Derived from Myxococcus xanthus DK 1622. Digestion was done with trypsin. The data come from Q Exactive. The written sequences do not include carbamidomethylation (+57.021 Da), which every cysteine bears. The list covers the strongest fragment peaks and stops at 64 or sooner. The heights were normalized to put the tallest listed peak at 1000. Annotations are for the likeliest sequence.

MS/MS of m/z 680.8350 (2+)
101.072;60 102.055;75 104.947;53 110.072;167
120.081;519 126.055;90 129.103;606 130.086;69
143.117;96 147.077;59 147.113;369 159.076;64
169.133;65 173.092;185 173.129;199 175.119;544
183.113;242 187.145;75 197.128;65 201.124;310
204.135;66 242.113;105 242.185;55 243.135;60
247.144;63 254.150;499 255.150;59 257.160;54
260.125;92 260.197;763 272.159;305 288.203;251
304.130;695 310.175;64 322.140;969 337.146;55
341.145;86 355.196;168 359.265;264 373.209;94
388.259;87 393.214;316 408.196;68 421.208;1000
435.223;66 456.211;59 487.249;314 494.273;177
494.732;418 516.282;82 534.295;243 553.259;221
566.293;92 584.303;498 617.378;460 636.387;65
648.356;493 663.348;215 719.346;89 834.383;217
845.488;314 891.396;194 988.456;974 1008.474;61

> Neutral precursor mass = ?
1359.655 Da, i.e. (m/z − 1.00728) × 2.

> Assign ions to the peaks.
147.113 (y1), 204.135 (y2), 388.259 (y4), 719.346 (y7), 834.383 (y8), 891.396 (y9), 988.456 (y10), 494.732 (y10^2), 201.124 (b2), 272.159 (b3), 373.209 (b4), 129.103 (y1-H2O), 130.086 (y1-NH3), 257.160 (y3-H2O), 183.113 (b2-H2O), 254.150 (b3-H2O), 355.196 (b4-H2O), 173.129 (a2), 242.113 (internal SAT-H2O), 260.125 (internal SAT), 102.055 (immonium E)

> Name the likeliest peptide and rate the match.
LSATPGN[+0.9840]ESDLAGK
Estimated confidence: 0.95
Competing matches: none

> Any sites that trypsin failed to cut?
It has none.

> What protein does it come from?
Carbamoyltransferase family protein (MXAN_1288, Q1DCS8), residues 176 to 189.

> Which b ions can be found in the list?
b2, b3 and b4.